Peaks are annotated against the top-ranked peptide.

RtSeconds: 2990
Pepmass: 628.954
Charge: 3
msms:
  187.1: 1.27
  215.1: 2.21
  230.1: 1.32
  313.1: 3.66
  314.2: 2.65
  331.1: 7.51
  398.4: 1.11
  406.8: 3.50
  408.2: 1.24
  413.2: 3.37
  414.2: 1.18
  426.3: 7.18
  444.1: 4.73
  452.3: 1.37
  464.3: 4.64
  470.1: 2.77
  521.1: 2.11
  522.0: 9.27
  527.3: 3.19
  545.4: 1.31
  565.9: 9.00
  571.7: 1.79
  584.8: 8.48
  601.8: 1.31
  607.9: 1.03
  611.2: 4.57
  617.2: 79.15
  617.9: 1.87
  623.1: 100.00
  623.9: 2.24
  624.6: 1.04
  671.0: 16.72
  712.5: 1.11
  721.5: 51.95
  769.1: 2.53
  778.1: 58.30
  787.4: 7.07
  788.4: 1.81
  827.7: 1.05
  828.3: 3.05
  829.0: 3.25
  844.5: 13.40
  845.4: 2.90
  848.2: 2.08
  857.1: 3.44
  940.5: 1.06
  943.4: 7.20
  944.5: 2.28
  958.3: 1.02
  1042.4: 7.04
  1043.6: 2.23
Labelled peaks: 313.1 b4-18, 331.1 b4, 406.8 y6^2, 426.3 b5-18, 444.1 b5, 464.3 y7^2, 527.3 b6-18, 565.9 y15-18^3, 584.8 y16-18^3, 623.1 precursor-18^3, 671.0 y11^2, 721.5 y12^2, 769.1 y13-18^2, 778.1 y13^2, 857.1 y15^2
Candidates:
* DGGTLTSNVIDM(ox)HSMYK (0.60)
* DGGTLTSNVIDMHSM(ox)YK (0.40)
Too few site-determining ions to place the modification firmly.
Source protein: Putative endopeptidase (SAMN02745229_03745, A0A1M6EM26)
Residues: 450-466
Protein's organism: Butyrivibrio fibrisolvens

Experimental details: Synthetic consortia of gut-derived bacteria were grown as single cultures, pairwise cultures and four-member communities in YCFA medium with wheat straw fiber or fructose as the carbon source. Proteomes of cell pellets and supernatants were profiled to test how community partners, versus carbon source, shape each species' protein abundance and functional overlap. Sample conditions: medium: YCFA medium. Protease for the digest: trypsin. Fragment ions were generated by CID. Fragment masses are of low resolution, good to about 0.5 m/z.